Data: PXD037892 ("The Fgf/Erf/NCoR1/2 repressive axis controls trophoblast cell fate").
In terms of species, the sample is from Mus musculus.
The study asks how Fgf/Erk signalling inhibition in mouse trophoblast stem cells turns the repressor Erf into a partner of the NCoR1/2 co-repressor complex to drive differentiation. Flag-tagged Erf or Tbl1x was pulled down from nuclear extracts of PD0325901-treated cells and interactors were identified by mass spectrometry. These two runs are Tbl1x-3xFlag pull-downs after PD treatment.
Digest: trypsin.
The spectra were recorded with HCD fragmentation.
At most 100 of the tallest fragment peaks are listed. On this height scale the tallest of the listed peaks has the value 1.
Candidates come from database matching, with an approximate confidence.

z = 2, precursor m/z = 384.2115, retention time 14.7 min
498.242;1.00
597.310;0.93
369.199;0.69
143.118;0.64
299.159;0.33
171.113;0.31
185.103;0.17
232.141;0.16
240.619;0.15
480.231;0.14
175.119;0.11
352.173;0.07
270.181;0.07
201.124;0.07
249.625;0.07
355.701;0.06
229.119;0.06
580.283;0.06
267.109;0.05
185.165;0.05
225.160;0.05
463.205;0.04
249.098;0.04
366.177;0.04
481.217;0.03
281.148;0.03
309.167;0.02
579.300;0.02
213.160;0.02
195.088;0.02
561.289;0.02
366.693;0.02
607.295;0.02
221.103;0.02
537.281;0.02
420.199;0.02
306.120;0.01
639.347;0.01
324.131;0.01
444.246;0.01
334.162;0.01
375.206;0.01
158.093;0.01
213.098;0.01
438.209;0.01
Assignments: 175.119 = y(1) +R; 232.141 = y(2) +G; 369.199 = y(3) +H; 498.242 = y(4) +E; 249.625 = y(4) 2+; 597.310 = y(5) +V; 299.159 = y(5) 2+; 355.701 = y(6) 2+ +L; 171.113 = b(2) +GL; 270.181 = b(3) +V; 158.093 = y(1)-NH3; 352.173 = y(3)-NH3; 480.231 = y(4)-H2O; 481.217 = y(4)-NH3; 240.619 = y(4)-H2O 2+; 579.300 = y(5)-H2O; 580.283 = y(5)-NH3; 143.118 = a(2); 375.206 = p-H2O 2+; 185.165 = internal LV-CO; 195.088 = internal HG; 201.124 = internal VE-CO; 213.160 = internal LV; 229.119 = internal VE; 249.098 = internal EH-H2O; 267.109 = internal EH; 306.120 = internal EHG-H2O; 324.131 = internal EHG; 366.177 = internal VEH
Sequence: GLVEHGR
Assignment confidence: almost certain, 99%
Other contenders: none in contention
Mods: none | Monoisotopic mass: 766.4086 Da | Precursor error: -0.2 ppm | Cleavages seen: 6 of 6 | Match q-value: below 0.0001 | Protein: Nuclear receptor corepressor 1 (Ncor1, Q60974) | Protein positions: 638-644 | Protein's organism: Mus musculus | Precursor neutral mass: 766.408 Da